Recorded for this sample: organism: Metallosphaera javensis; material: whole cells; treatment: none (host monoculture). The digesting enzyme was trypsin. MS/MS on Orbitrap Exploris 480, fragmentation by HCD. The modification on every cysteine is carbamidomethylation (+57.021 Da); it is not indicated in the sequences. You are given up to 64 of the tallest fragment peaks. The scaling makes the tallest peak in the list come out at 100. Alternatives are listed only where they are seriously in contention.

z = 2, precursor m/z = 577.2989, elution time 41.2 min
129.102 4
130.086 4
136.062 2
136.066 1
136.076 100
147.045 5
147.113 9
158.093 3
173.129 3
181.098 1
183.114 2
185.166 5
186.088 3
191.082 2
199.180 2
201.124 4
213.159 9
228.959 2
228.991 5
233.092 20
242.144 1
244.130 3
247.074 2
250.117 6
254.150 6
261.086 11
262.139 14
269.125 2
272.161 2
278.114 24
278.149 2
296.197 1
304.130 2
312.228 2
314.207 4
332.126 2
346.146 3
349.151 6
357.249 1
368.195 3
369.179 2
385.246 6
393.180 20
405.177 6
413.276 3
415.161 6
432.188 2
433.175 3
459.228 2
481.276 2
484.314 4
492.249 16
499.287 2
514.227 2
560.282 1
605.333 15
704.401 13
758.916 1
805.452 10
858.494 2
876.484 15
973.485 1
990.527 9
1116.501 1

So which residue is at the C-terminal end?
Lysine, symbol K.

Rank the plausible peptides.
  YNATVLVMDK (0.99)

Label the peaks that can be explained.
147.11 y1; 262.14 y2; 393.18 y3; 492.25 y4; 605.33 y5; 704.40 y6; 805.45 y7; 876.48 y8; 990.53 y9; 278.11 b2; 349.15 b3; 129.10 y1-H2O; 130.09 y1-NH3; 244.13 y2-H2O; 261.09 b2-NH3; 332.13 b3-NH3; 432.19 b4-H2O; 433.18 b4-NH3; 250.12 a2; 158.09 int(NA-CO); 173.13 int(TV-CO); 183.11 int(TV-H2O); 185.17 int(VL-CO); 186.09 int(NA); 201.12 int(TV); 213.16 int(VL); 247.07 int(MD); 254.15 int(ATV-H2O); 272.16 int(ATV); 296.20 int(TVL-H2O); 312.23 int(VLV); 314.21 int(TVL); 385.25 int(ATVL); 413.28 int(TVLV); 459.23 int(LVMD); 136.08 Imm-Y